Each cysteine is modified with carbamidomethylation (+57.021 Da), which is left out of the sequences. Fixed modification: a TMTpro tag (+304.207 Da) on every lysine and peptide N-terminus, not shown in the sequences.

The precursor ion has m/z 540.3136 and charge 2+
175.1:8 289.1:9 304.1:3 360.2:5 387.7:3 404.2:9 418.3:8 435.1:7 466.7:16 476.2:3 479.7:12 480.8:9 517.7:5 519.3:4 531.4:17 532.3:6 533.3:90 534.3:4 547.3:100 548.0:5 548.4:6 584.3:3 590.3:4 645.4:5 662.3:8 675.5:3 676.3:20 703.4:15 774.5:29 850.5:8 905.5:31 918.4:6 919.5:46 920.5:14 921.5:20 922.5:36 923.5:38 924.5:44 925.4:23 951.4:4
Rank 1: LDGIAMR
Match probability: 0.99
Theoretical neutral mass: 1078.6130 Da; Precursor mass error: -0.3 ppm; Cleavages seen: 6 of 6; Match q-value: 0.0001
Ions assigned: 175.1: y1+; 289.1: y2-NH3+; 360.2: y3-NH3+; 418.3: b1+; 531.4: parent-H2O++; 533.3: b2+; 534.3: b2+ isotope; 547.3: y5+; 590.3: b3+; 645.4: y6-NH3+; 662.3: y6+; 675.5: a4+; 703.4: b4+; 774.5: b5+; 905.5: b6+

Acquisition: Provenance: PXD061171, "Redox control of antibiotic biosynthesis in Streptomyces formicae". The sample material stems from Streptomyces formicae. Digestion of the proteins employed trypsin. Data were collected with CID fragmentation on Orbitrap Eclipse. Fragments were measured at unit resolution, so match them within 0.5 m/z.